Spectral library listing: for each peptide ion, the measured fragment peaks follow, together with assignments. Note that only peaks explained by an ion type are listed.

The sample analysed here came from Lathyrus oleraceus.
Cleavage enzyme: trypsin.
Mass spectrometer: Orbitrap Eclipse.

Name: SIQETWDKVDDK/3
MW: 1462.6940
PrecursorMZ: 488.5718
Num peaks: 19
102.055 11 Imm-E
129.102 14 y1-H2O
130.086 11 y1-NH3
147.113 10 y1
159.092 18 Imm-W
173.129 100 a2
201.123 7 b2
262.141 30 y2
377.168 9 y3
453.227 6 y7²⁺
458.225 6 b4
476.237 6 y4
503.749 6 y8²⁺
604.331 11 y5
623.291 21 y10-H2O²⁺
623.784 32 y10-NH3²⁺
719.358 14 y6
905.438 9 y7
1006.482 13 y8
Assignment confidence: 99%